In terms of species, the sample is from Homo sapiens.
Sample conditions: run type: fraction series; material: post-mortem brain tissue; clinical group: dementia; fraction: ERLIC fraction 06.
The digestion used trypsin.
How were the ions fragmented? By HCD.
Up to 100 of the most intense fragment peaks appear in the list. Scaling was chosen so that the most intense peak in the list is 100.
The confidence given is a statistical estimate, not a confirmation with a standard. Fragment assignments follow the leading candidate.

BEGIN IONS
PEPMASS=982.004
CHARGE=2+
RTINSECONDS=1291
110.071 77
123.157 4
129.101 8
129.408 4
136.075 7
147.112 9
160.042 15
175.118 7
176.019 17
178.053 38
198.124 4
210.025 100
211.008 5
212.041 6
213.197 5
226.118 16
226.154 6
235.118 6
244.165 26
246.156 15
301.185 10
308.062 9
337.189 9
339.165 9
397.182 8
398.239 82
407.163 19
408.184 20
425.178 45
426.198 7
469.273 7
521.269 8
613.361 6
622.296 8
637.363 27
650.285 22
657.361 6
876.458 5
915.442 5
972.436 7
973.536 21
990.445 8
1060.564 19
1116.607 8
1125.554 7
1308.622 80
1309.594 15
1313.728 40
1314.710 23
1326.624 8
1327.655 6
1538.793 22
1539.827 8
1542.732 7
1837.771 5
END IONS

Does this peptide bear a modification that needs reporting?
Yep: acetylation on the N-terminus.

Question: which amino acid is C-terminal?
Lysine, symbol K.

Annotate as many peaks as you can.
147.112: y1
244.165: y2
301.185: y3
398.239: y4
469.273: y5
637.363: y7
973.536: y11
1060.564: y12
1313.728: y15
657.361: y15++
1538.793: y17
425.178: b4
650.285: b6
990.445: b10
1326.624: b14
129.101: y1-H2O
226.154: y2-H2O
407.163: b4-H2O
972.436: b10-H2O
1308.622: b14-H2O
1309.594: b14-NH3
397.182: a4
198.124: PQ-CO internal
226.118: PQ internal
235.118: HP internal
110.071: immonium H

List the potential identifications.
1) (ac)-GSTHPQPGVSPPAAPAAPGPK - almost certain

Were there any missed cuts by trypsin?
No missed sites.

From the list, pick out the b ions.
b4, b6, b10 and b14.